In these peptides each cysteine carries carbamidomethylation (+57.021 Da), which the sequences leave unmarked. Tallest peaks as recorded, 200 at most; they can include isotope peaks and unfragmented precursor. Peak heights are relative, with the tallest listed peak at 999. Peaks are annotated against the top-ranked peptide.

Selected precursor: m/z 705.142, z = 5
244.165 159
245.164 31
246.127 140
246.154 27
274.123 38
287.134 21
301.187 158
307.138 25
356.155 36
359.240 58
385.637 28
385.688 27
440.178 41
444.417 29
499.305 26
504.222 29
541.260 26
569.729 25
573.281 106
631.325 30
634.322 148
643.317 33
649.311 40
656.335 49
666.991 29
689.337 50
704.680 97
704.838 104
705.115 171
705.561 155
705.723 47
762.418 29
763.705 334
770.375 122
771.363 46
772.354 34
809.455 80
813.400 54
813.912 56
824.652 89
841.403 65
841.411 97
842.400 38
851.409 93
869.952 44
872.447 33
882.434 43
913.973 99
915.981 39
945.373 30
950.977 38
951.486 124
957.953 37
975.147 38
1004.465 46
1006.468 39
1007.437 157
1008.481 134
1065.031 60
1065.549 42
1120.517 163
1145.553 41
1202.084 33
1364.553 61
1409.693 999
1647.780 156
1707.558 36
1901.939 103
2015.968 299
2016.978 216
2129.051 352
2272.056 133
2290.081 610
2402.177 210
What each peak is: 246.154 -> y_2, 359.240 -> y_3, 656.335 -> y_5, 770.375 -> y_6, 385.688 -> y_6^2, 841.411 -> y_7, 1004.465 -> y_8, 950.977 -> y_16^2, 634.322 -> y_16^3, 2015.968 -> y_17, 1008.481 -> y_17^2, 2129.051 -> y_18, 1065.031 -> y_18^2, 763.705 -> y_19^3, 2402.177 -> y_20, 1647.780 -> y_27^2, 1007.437 -> b_8, 504.222 -> b_8^2, 1120.517 -> b_9, 2272.056 -> y_19-NH3, 2016.978 -> y_17 iso1
Match: NLN[Deamidated]EKDYELLCLDGTRKPVEEYANCHLAR (moderate); or N[Deamidated]LNEKDYELLCLDGTRKPVEEYANCHLAR (very low)
Localization is not certain.
Protein's organism: Homo sapiens

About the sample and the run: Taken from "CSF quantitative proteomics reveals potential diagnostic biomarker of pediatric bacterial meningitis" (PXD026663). The sample analysed here came from Homo sapiens. Recorded for this sample: material: cerebrospinal fluid. The protein sample was treated with trypsin for digestion. MS used: Q Exactive. Peaks come from MaxQuant's processed lists, in which most multiply charged fragments are given as 1+.